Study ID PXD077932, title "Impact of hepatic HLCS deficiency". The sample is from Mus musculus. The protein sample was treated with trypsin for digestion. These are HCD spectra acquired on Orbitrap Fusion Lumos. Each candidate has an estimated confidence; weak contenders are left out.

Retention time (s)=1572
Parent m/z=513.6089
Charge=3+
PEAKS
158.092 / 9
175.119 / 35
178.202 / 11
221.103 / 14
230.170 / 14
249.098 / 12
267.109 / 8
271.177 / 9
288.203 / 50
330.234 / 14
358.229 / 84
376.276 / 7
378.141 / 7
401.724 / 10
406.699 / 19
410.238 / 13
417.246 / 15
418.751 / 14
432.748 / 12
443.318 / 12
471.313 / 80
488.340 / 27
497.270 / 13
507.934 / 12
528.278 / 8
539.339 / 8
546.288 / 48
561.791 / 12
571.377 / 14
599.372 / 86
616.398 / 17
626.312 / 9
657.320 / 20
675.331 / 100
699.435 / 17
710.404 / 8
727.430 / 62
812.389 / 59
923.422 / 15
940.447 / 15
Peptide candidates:
  (tmt)-QLQQHEEELR (firm, 99%)
Calculated mass: 1537.8052 Da | Explained intensity: 87% | Bonds covered: 9 of 9 | Species: Mus musculus | Precursor neutral mass: 1537.805 Da | Residues the ladder does not order: none
Fragment ions: 675.33 is y5, 599.37 is b3, 358.23 is b1, 471.31 is b2, 727.43 is b4, 812.39 is y6, 288.20 is y2, 546.29 is y4, 175.12 is y1, 657.32 is y5-H2O, 406.70 is y6++, 699.44 is a4, 417.25 is y3, 923.42 is y7-NH3, 940.45 is y7, 571.38 is a3, 230.17 is intact tag, 330.23 is a1, 497.27 is b6++, 249.10 is int. HE-H2O, 443.32 is a2, 507.93 is precursor-NH3+++, 561.79 is b7++, 432.75 is b5++, 271.18 is y2-NH3, 158.09 is y1-NH3, 626.31 is b8++, 267.11 is int. HE, 528.28 is y4-H2O, 710.40 is b4-NH3